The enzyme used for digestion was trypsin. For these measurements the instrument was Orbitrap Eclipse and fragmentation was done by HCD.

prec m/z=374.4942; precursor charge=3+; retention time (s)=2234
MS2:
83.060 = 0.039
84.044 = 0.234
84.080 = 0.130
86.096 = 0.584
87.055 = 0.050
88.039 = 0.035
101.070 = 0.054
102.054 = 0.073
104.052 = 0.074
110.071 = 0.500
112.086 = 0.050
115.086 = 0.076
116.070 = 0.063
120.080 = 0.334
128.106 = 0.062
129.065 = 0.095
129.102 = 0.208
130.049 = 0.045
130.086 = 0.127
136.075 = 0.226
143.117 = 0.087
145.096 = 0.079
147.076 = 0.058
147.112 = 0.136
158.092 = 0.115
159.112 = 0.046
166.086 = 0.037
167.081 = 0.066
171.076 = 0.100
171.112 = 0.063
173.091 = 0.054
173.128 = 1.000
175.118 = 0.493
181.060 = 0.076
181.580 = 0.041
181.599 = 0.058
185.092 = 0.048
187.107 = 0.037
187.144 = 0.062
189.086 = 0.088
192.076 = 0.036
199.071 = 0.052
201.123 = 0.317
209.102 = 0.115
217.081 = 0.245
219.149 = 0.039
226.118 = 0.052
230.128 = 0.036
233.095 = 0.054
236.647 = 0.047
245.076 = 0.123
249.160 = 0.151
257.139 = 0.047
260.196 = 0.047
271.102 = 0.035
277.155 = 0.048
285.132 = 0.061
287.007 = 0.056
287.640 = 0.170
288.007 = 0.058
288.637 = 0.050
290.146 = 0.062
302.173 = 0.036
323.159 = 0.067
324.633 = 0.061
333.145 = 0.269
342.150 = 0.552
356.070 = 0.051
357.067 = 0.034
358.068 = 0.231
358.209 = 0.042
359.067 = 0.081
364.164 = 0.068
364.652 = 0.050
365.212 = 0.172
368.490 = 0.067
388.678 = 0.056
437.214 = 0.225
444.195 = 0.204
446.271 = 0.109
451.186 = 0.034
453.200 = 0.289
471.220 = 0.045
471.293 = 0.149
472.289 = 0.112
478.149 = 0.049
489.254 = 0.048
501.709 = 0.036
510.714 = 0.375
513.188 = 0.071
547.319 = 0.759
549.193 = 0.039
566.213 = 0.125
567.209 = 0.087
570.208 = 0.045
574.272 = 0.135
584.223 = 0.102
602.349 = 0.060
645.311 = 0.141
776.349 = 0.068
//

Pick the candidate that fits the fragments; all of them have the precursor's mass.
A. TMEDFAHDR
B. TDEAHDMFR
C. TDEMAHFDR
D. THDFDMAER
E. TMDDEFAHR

The answer is C.

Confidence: 99%
Peak annotations:
- 84.044: Imm-E-H2O
- 88.039: Imm-D
- 102.054: Imm-E
- 104.052: Imm-M
- 110.071: Imm-H
- 112.086: Imm-R-NH3
- 120.080: Imm-F
- 158.092: y1-NH3+
- 175.118: y1+
- 189.086: a2+
- 199.071: b2-H2O+
- 217.081: b2+
- 287.640: y4++
- 290.146: y2+
- 323.159: y5++
- 368.490: parent-H2O+++
- 388.678: y6++
- 437.214: y3+
- 444.195: y7-H2O++
- 453.200: y7++
- 501.709: y8-H2O++
- 510.714: y8++
- 574.272: y4+
- 645.311: y5+
- 776.349: y6+